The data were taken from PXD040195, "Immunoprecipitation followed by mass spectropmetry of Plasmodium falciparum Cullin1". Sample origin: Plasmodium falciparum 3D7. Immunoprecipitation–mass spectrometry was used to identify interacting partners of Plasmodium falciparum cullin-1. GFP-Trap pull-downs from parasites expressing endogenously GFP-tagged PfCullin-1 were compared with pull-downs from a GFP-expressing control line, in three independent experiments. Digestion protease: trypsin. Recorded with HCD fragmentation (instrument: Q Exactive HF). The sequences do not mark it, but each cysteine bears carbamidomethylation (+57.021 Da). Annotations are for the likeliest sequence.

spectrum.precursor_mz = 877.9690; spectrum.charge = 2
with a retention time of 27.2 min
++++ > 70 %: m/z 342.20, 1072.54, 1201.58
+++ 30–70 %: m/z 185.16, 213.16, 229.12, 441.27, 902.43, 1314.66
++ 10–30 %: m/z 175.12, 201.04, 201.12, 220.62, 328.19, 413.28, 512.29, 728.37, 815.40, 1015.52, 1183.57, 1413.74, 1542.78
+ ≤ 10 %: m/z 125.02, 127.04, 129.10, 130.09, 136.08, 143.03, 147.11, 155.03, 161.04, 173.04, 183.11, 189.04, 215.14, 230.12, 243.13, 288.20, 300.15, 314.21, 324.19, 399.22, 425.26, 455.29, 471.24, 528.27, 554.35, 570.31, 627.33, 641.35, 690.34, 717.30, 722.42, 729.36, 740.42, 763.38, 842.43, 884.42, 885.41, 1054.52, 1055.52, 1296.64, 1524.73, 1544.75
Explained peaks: 175.12: y1 +R, 288.20: y2 +I, 425.26: y3 +H, 512.29: y4 +S, 728.37: y6 +SE, 815.40: y7 +S, 902.43: y8 +S, 1015.52: y9 +L, 1072.54: y10 +G, 1201.58: y11 +E, 1314.66: y12 +I, 1413.74: y13 +V, 1542.78: y14 +E, 213.16: b2 +IV, 342.20: b3 +E, 441.27: b4 +V, 554.35: b5 +I, 740.42: b7 +EG, 884.42: y8-H2O, 885.41: y8-NH3, 1054.52: y10-H2O, 1183.57: y11-H2O, 763.38: y14-NH3(2+), 324.19: b3-H2O, 185.16: a2, 314.21: a3, 413.28: a4, 183.11: int LS-H2O, 201.12: int LS, 215.14: int IE-CO, 229.12: int VE, 243.13: int IE, 300.15: int IEG, 328.19: int VEV, 399.22: int VIEG, 471.24: int EVIE
Plausible peptides:
- IVEVIEGLSSSESHIR [firm, 99%]
Modifications: none
Elemental formula: C75H127N21O27
Monoisotopic mass: 1753.9210 Da
Bonds covered: 13 of 15
Source protein: Karyopherin beta (PF3D7_0524000, Q8I3M5)
Position in protein: 4-19
Organism: Plasmodium falciparum
Observed mass: 1753.923 Da